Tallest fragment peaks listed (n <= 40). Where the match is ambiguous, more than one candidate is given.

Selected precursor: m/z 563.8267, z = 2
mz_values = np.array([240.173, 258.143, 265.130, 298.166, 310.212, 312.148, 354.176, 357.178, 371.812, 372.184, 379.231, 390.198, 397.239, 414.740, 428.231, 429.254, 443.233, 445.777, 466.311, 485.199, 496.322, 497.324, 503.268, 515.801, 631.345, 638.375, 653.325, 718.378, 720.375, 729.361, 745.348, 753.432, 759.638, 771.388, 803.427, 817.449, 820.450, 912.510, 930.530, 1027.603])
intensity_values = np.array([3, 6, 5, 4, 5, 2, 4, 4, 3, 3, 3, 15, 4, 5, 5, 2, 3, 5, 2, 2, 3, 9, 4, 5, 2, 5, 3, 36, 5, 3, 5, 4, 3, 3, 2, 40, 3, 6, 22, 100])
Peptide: VPLVSGAINEK
Confidence in the match: 99%
Modifications: none; Calculated monoisotopic mass: 1125.6394 Da; Precursor mass error: -0.5 ppm; Explained intensity: 69%; Cleavages seen: 6 of 10; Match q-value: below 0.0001; Taxon: Flavobacterium johnsoniae; Stretches of unproven order: G6-I8, N9-K11
Interpreted peaks: 258.143 = y2-H2O; 310.212 = b3; 357.178 = int. INE; 372.184 = y3-H2O; 390.198 = y3; 496.322 = b5; 631.345 = y6; 718.378 = y7; 817.449 = y8; 912.510 = y9-H2O; 930.530 = y9; 1027.603 = y10

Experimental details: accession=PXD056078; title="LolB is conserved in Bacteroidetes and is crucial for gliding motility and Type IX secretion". The sample derives from Flavobacterium johnsoniae. Proteolytic enzyme: trypsin. MS/MS acquired on timsTOF Pro.